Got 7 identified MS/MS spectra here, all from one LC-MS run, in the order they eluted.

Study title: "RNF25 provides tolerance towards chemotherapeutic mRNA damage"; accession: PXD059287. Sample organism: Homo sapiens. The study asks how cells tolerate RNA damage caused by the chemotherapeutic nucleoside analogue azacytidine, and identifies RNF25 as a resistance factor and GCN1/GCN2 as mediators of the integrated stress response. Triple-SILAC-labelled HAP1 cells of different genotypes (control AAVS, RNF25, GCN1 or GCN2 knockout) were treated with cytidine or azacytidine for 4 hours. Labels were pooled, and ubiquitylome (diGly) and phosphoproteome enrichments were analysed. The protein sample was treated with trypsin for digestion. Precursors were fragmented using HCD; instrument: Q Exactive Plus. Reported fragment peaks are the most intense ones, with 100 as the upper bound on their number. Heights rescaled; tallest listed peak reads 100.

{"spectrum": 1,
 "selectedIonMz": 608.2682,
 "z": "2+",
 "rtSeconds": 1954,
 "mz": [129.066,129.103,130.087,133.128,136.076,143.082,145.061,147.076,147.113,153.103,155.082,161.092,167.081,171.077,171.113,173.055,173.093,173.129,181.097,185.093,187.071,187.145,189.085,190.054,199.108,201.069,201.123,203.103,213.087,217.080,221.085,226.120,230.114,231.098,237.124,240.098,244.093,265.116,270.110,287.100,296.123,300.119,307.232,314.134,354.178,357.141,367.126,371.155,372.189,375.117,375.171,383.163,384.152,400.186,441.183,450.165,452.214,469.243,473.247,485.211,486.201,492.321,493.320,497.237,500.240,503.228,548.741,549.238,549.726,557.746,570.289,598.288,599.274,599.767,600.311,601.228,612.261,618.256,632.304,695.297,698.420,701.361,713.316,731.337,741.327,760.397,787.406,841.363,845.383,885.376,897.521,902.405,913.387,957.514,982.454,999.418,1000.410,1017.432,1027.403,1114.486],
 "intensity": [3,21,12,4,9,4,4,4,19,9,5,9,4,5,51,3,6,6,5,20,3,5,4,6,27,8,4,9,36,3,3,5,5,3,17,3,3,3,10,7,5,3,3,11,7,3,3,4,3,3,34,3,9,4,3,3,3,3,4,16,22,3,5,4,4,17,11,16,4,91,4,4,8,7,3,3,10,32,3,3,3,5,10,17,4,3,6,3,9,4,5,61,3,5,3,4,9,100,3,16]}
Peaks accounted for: y1 +K 147.113 | y2 +C[+125.0477] 375.171 | y3 +Q 503.228 | y4 +D 618.256 | y5 +L 731.337 | y6 +N 845.383 | y7 +G 902.405 | y8 +D 1017.432 | y9 +P 1114.486 | y9²⁺ 557.746 | b2 +TP 199.108 | b3 +D 314.134 | b4 +G 371.155 | b6 +NL 598.288 | b7 +D 713.316 | b8 +Q 841.363 | y1-H2O 129.103 | y1-NH3 130.087 | y3-NH3 486.201 | y4-NH3 601.228 | y7-NH3 885.376 | y8-H2O 999.418 | y8-NH3 1000.410 | y9-H2O²⁺ 548.741 | y9-NH3²⁺ 549.238 | b2-H2O 181.097 | b3-H2O 296.123 | b7-H2O 695.297 | a2 171.113 | a6 570.289 | int. DG-CO 145.061 | int. DG 173.055 | int. PD-CO 185.093 | int. PD 213.087 | int. DQ 244.093 | int. PDG 270.110 | int. DGN 287.100 | int. PDGN 384.152 | int. DGNL 400.186 | int. PDGNL 497.237 | int. PDGNLD 612.261
Peptide: TPDGNLDQC[+125.0477]K (fairly high)
Protein match: High affinity cationic amino acid transporter 1 (SLC7A1, P30825)

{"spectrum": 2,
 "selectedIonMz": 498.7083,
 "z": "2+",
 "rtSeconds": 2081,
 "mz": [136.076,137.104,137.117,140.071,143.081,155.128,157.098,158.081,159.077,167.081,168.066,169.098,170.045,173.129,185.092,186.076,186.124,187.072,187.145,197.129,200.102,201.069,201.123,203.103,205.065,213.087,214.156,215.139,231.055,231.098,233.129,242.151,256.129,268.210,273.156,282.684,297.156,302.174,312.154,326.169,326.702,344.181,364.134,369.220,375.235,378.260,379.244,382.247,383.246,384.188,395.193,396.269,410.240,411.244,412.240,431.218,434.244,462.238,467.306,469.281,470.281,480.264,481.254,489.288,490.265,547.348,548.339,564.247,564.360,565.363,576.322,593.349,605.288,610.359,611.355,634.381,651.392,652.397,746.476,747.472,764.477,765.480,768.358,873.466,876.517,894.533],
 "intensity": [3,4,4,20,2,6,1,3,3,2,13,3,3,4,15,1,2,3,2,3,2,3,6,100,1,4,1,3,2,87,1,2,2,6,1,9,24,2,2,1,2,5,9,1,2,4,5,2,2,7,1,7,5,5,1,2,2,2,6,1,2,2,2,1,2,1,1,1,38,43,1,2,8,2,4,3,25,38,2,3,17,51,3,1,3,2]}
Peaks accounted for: y3 +LSR 375.235 | y4 +D 490.265 | y5 +D 605.288 | y6 +Y 768.358 | a1 201.069 | a2 364.134 | imm(Y) 136.076
Peptide: C[+125.0477]YDDLSR (fairly high)
Protein match: Nucleolar protein 6 (NOL6, Q9H6R4)

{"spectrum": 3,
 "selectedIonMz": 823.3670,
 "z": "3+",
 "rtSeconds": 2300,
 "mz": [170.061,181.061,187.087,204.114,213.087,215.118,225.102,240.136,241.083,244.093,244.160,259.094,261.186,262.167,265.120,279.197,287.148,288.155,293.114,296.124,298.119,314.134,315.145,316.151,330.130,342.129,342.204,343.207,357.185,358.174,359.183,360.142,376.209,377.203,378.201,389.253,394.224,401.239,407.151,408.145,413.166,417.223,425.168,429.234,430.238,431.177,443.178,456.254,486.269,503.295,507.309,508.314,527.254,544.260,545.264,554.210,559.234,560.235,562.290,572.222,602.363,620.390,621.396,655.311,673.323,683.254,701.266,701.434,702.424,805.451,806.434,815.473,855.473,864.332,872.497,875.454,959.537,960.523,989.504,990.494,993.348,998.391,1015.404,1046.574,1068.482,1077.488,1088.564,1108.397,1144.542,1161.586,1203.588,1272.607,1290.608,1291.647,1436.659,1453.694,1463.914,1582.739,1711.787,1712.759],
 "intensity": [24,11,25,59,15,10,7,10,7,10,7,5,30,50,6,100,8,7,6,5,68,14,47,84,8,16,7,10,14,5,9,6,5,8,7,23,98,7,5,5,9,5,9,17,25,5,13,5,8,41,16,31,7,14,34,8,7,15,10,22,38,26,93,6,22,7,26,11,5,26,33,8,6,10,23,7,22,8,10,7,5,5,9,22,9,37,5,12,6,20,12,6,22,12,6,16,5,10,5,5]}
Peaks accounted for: y2 +K[GG]K 389.253 | y3 +N 503.295 | y4 +V 602.363 | y5 +V 701.434 | y6 +N 815.473 | y7 +G 872.497 | y8 +S 959.537 | y9 +S 1046.574 | y10 +D 1161.586 | y12 +YE 1453.694 | y13 +E 1582.739 | y14 +E 1711.787 | y18²⁺ 1077.488 | b2 +WQ 315.145 | b8 1015.404 | y3-NH3 486.269 | y7-NH3 855.473 | y11-H2O 1272.607 | y12-NH3 1436.659 | y18-H2O²⁺ 1068.482 | b2-NH3 298.119 | a2 287.148 | int. PDT-H2O 296.124 | int. PDT 314.134 | int. TEE-H2O 342.129 | int. SGNV 358.174 | int. TEE 360.142 | int. PDTE 443.178 | int. VNK[GG] 456.254 | int. PDTEE 572.222 | int. PDTEEE 701.266
Peptide: WQPDTEEEYEDSSGNVVNK[GG]K (high)
Chemical formula: C104H154N28O42; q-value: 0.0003; Protein match: Splicing factor 3A subunit 3 (SF3A3, Q12874)

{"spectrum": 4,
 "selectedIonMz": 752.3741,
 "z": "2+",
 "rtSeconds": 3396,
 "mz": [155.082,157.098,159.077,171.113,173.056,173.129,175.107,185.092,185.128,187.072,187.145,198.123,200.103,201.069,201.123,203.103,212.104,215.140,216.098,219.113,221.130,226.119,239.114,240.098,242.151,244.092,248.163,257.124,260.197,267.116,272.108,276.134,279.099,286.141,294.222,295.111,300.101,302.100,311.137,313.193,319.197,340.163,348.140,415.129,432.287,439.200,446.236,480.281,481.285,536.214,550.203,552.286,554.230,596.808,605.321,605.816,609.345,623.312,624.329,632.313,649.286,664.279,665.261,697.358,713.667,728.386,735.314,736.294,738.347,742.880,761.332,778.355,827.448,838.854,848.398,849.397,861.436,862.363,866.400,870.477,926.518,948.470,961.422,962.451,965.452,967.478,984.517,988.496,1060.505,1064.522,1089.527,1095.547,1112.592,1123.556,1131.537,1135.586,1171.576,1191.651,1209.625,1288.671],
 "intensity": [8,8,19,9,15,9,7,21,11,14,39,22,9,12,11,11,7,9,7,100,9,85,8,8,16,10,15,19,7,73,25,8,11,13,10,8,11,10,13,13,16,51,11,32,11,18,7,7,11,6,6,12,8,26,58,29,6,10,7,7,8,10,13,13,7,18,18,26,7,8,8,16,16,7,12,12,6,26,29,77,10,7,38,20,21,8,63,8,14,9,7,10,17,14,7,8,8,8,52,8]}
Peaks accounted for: y2 +TK 248.163 | y3 +A 319.197 | y4 +I 432.287 | y7 +PC[+125.0477]I 870.477 | y8 +N 984.517 | y9 +Q 1112.592 | y10 +P 1209.625 | y10²⁺ 605.321 | b2 +YM 295.111 | y8-NH3 967.478 | y9-NH3 1095.547 | y10-NH3²⁺ 596.808 | a2 267.116 | int. PQN 340.163 | int. PC[+125.0477]II 552.286 | int. PQNPC[+125.0477]I 778.355
Peptide: YMPQNPC[+125.0477]IIATK (fairly high)
Protein match: Histone-binding protein RBBP4 (RBBP4, Q09028)
Another precursor seems to contribute: QFYDQALQQAVVDDDANNAK, 3+, precursor 751.69. Ions: b2 276.134 | b3 439.200 | y4 446.236 | y9 961.422 | y11 1131.537

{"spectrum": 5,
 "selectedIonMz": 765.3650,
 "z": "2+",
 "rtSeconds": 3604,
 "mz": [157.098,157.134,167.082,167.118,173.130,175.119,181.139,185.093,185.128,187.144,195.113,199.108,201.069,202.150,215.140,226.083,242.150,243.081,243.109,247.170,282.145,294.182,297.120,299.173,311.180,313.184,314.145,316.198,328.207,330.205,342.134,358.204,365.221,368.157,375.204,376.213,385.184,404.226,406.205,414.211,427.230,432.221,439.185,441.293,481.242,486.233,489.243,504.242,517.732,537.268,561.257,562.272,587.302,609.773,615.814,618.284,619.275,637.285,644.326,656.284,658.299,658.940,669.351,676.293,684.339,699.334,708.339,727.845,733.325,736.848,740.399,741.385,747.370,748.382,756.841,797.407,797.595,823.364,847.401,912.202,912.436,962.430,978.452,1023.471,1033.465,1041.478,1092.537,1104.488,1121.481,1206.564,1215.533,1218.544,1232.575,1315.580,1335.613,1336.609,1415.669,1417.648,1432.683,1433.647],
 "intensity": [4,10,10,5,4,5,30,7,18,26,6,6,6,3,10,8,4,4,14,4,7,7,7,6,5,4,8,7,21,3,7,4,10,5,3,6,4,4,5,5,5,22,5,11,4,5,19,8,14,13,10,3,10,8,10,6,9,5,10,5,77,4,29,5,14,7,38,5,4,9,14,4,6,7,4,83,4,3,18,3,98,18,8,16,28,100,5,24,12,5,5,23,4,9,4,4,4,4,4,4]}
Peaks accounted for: y1 +R 175.119 | y4 +YC[+125.0477]A 637.285 | y5 +W 823.364 | y7²⁺ +PN 517.732 | y8 +S 1121.481 | y9 +P 1218.544 | y9²⁺ 609.773 | y10 +P 1315.580 | y10²⁺ 658.299 | b2 +TL 215.140 | b3-H2O 294.182 | a2 187.144
Peptide: TLPPSPNWYC[+125.0477]AR (fairly high)
Protein match: Gem-associated protein 5 (GEMIN5, Q8TEQ6)

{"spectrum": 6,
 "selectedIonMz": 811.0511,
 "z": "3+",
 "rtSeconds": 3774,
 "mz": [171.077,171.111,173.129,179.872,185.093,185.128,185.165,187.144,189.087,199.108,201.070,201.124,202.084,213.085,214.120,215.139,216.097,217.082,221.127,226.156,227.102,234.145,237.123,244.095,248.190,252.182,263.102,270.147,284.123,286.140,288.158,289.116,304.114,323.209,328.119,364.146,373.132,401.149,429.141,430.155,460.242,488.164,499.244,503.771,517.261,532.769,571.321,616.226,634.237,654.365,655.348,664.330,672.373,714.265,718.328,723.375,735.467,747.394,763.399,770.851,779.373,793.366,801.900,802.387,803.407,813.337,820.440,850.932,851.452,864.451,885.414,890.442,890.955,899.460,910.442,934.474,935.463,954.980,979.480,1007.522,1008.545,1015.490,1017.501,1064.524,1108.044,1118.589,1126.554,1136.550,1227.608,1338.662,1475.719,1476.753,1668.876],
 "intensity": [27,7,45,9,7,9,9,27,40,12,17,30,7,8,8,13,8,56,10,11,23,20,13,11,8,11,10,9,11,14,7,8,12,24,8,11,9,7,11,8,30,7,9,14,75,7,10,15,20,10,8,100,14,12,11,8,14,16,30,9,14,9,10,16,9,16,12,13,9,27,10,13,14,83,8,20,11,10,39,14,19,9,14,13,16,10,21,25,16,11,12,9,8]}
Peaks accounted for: y2 +SK 234.145 | y4 +PE 460.242 | y5 +G 517.261 | y6 +F 664.330 | y7 +V 763.399 | y8 +T 864.451 | y9 +D 979.480 | y10 +F 1126.554 | y11 +T 1227.608 | y13 +TF 1475.719 | y15²⁺ +PK 850.932 | y16²⁺ +P 899.460 | y19²⁺ +SNE 1064.524 | y20²⁺ +S 1108.044 | b2 +TD 217.082 | b3 +S 304.114 | b6 +SNE 634.237 | y5-H2O 499.244 | y16-H2O²⁺ 890.442 | y16-NH3²⁺ 890.955 | y17-H2O²⁺ 954.980 | b4-H2O 373.132 | b5-NH3 488.164 | b6-H2O 616.226 | b7-NH3 714.265 | b13-NH3²⁺ 718.328 | a2 189.087 | int. TV-CO 173.129 | int. EP-CO 199.108 | int. TV 201.124 | int. SN 202.084 | int. NE-CO 216.097 | int. PK 226.156 | int. EP 227.102 | int. NE 244.095 | int. FD 263.102 | int. GPE 284.123 | int. SSN 289.116 | int. PPK 323.209 | int. PPKTFT 672.373
Peptide: TDSSNEPPKTFTFDTVFGPESK (high)
Chemical formula: C108H159N25O39; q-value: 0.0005; Protein match: Kinesin-like protein KIF3A (KIF3A, Q9Y496)

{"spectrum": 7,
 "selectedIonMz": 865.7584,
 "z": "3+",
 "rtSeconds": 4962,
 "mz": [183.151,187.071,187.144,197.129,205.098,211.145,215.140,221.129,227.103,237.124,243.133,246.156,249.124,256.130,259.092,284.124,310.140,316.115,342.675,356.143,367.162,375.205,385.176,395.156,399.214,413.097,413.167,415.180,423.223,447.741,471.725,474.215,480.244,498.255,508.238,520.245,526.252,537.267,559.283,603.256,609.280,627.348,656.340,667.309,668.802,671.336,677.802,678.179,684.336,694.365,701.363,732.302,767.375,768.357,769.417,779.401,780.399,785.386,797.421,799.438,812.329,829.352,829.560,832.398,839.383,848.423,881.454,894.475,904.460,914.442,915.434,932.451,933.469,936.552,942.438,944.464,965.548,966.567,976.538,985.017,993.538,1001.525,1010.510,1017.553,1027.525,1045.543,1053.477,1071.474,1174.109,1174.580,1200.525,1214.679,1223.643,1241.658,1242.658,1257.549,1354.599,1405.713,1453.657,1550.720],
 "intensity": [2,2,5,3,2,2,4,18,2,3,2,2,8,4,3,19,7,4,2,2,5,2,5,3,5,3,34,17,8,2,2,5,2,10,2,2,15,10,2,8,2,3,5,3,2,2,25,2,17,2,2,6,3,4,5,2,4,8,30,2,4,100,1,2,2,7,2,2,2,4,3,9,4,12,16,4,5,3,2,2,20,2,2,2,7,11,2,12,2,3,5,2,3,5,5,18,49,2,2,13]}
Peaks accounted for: y2 +AR 246.156 | y3 +C[+125.0477] 474.215 | y4 +E 603.256 | y5 +E 732.302 | y6 +P 829.352 | y6²⁺ 415.180 | y7 +L 942.438 | y7²⁺ 471.725 | y8 +E 1071.474 | y9 +E 1200.525 | y10 +G 1257.549 | y11 +P 1354.599 | y11²⁺ 677.802 | y12 +V 1453.657 | y13 +P 1550.720 | y14²⁺ +L 832.398 | b2 +TF 249.124 | b6 671.336 | b7 +N 785.386 | b8 +F 932.451 | b9 +L 1045.543 | b11 +PV 1241.658 | y6-NH3 812.329 | y8-H2O 1053.477 | y11-H2O²⁺ 668.802 | y17-H2O²⁺ 1010.510 | b7-H2O 767.375 | b7-NH3 768.357 | b8-H2O 914.442 | b8-NH3 915.434 | b9-H2O 1027.525 | b11-H2O 1223.643 | a2 221.129 | a8 904.460 | int. LP-CO 183.151 | int. GE 187.071 | int. PV 197.129 | int. LP 211.145 | int. EL-CO 215.140 | int. PE 227.103 | int. EL 243.133 | int. EE 259.092 | int. PGE 284.124 | int. PPD 310.140 | int. GEE 316.115 | int. PEE 356.143 | int. LNF 375.205 | int. PGEE 413.167 | int. PPDL 423.223 | int. PVPGE 480.244 | int. PGEEL 526.252 | int. PPDLN 537.267 | int. PPDLNF 684.336 | b11 iso1 1242.658
Peptide: TFPPDLNFLPVPGEELPEEC[+125.0477]AR (fairly high)
Protein match: Clustered mitochondria protein homolog (CLUH, O75153)